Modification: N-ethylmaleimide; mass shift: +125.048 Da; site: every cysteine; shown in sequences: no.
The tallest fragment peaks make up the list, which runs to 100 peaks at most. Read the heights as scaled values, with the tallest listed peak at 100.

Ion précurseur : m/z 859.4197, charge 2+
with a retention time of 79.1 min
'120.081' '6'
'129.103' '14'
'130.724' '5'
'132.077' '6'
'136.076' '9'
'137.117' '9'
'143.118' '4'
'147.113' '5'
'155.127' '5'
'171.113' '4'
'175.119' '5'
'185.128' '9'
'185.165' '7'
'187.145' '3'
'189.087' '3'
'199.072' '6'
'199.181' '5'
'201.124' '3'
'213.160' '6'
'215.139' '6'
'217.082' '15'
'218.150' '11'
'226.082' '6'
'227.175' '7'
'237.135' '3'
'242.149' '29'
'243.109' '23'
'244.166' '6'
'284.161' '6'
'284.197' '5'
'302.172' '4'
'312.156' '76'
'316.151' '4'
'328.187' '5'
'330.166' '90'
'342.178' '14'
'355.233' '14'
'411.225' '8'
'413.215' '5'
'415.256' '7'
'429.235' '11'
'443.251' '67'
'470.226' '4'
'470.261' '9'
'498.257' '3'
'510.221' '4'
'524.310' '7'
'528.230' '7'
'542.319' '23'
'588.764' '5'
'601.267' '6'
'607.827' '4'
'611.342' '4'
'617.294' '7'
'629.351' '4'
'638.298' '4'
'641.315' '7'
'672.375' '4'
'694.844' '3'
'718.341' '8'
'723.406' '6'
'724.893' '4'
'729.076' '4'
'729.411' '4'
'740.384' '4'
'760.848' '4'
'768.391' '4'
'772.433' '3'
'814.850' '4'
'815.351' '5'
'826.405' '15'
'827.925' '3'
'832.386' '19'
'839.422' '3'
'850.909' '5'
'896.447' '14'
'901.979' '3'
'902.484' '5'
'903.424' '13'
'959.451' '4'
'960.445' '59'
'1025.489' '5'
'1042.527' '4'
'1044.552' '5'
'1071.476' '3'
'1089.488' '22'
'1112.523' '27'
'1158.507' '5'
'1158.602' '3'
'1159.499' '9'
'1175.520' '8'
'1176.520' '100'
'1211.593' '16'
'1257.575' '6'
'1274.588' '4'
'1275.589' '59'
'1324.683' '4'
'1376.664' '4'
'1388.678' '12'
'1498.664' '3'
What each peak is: 143.118 [internal IG-CO]; 171.113 [internal IG]; 185.128 [y1]; 185.165 [internal IV-CO]; 187.145 [internal TI-CO]; 189.087 [a2]; 199.072 [b2-H2O]; 199.181 [internal II-CO]; 213.160 [internal IV]; 215.139 [internal TI]; 217.082 [b2]; 227.175 [internal II]; 242.149 [y2]; 243.109 [internal GAN]; 302.172 [a3]; 312.156 [b3-H2O]; 316.151 [internal VSE]; 330.166 [b3]; 355.233 [y3]; 415.256 [a4]; 429.235 [internal IVSE]; 443.251 [b4]; 470.261 [y4]; 524.310 [b5-H2O]; 542.319 [b5]; 588.764 [y11++]; 611.342 [b6-H2O]; 617.294 [y5]; 629.351 [b6]; 638.298 [y12++]; 694.844 [y13++]; 718.341 [y6]; 740.384 [b7-H2O]; 768.391 [y7-CH4SO]; 832.386 [y7]; 839.422 [y8-CH4SO]; 850.909 [precursor-NH3++]; 896.447 [y9-CH4SO]; 903.424 [y8]; 960.445 [y9]; 1025.489 [y10-CH4SO]; 1071.476 [y10-H2O]; 1089.488 [y10]; 1112.523 [y11-CH4SO]; 1158.507 [y11-H2O]; 1159.499 [y11-NH3]; 1176.520 [y11]; 1211.593 [y12-CH4SO]; 1257.575 [y12-H2O]; 1275.589 [y12]; 1324.683 [y13-CH4SO]; 1388.678 [y13]
Top candidate: DTIIVSEGANTM[Oxidation]DIGR[Label:13C(6)15N(4)]
Chance of being right: 99%
Next best: none found
Molecular formula: C63[13C]6H118N16[15N]4O28S
Calculated mass: 1716.8228 Da
Mass error: +1.2 ppm
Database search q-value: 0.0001
Source protein: 2-hydroxyacyl-CoA lyase (Hacl, Q7K3B7)
Position in protein: 381-396

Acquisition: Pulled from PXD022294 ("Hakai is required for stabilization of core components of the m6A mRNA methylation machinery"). The specimen is from Drosophila melanogaster. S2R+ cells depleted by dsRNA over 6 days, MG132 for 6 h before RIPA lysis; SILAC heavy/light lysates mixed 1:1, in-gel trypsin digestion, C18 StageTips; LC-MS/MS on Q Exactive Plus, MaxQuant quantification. The enzyme used for digestion was trypsin. The peptide ions were fragmented by HCD; the mass spectrometer was Q Exactive Plus.